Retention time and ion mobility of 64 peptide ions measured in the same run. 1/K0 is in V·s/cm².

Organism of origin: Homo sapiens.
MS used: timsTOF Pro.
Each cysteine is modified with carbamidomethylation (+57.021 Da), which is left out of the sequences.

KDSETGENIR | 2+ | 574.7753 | 1.6 min | 0.847
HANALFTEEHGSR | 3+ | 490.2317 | 19.8 min | 0.816
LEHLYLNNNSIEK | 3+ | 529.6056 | 41.0 min | 0.800
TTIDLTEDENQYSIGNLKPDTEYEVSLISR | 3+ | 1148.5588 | 83.5 min | 1.132
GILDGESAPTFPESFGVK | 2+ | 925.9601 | 80.5 min | 1.121
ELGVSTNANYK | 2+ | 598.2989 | 32.3 min | 0.899
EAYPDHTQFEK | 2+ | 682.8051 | 27.2 min | 0.949
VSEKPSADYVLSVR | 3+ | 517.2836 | 43.4 min | 0.822
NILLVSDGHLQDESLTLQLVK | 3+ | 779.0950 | 83.6 min | 0.964
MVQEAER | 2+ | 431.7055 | 8.5 min | 0.768
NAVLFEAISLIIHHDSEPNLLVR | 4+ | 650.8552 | 104.0 min | 0.917
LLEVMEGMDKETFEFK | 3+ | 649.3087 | 76.8 min | 0.872
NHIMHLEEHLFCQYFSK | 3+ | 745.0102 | 61.9 min | 0.970
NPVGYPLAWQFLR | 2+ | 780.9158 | 88.2 min | 1.032
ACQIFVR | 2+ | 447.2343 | 33.3 min | 0.808
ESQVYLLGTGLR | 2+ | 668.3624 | 62.0 min | 0.965
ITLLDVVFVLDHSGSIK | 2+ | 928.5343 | 105.1 min | 1.212
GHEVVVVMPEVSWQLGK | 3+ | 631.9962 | 74.5 min | 0.846
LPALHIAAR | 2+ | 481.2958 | 39.9 min | 0.858
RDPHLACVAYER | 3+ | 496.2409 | 27.2 min | 0.810
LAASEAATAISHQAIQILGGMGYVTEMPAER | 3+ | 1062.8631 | 101.9 min | 1.090
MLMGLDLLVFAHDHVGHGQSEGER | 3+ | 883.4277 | 78.5 min | 1.052
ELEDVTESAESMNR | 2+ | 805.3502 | 45.1 min | 1.029
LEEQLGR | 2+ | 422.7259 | 23.7 min | 0.772
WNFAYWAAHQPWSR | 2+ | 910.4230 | 76.4 min | 1.148
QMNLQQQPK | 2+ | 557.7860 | 22.5 min | 0.862
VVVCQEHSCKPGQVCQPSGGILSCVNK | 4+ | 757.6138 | 42.7 min | 1.007
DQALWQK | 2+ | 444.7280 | 33.6 min | 0.799
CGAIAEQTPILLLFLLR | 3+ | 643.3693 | 111.8 min | 0.920
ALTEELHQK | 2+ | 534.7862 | 21.8 min | 0.872
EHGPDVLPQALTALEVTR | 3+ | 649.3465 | 76.8 min | 0.845
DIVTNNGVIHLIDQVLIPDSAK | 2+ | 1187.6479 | 103.7 min | 1.288
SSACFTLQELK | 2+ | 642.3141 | 53.7 min | 0.951
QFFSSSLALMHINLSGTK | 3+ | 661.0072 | 82.0 min | 0.937
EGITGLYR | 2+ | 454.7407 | 40.5 min | 0.792
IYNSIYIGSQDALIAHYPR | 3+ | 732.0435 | 67.8 min | 1.007
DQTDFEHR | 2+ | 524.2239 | 16.5 min | 0.847
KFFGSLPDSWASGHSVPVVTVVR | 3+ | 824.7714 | 74.4 min | 0.962
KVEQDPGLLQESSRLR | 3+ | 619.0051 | 61.3 min | 0.922
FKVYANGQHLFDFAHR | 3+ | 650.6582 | 53.7 min | 0.911
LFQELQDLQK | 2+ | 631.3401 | 58.7 min | 0.942
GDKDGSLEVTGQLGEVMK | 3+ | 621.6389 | 56.5 min | 0.861
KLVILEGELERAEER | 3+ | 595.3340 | 51.6 min | 0.885
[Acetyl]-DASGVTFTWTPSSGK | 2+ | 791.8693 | 52.8 min | 1.015
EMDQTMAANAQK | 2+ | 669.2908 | 24.7 min | 0.934
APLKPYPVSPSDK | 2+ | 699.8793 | 31.9 min | 0.966
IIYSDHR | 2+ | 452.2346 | 14.6 min | 0.811
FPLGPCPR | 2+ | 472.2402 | 42.1 min | 0.818
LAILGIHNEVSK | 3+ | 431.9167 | 47.7 min | 0.788
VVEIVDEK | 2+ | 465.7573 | 32.0 min | 0.810
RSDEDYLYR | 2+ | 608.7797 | 28.1 min | 0.907
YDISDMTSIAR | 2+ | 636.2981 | 60.8 min | 0.931
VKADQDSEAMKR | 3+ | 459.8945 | 4.2 min | 0.766
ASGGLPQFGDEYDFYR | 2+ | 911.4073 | 72.2 min | 1.105
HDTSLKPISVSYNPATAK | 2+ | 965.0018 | 41.5 min | 1.145
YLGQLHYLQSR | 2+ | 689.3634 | 43.7 min | 0.986
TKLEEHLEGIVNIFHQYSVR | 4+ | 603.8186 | 76.5 min | 0.932
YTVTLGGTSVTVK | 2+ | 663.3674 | 59.3 min | 0.936
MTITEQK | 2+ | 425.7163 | 18.7 min | 0.784
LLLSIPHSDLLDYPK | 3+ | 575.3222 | 80.0 min | 0.849
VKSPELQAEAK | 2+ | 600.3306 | 21.6 min | 0.917
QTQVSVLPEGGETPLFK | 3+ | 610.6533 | 70.2 min | 0.910
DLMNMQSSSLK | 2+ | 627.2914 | 49.5 min | 0.932
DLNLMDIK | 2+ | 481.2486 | 64.6 min | 0.822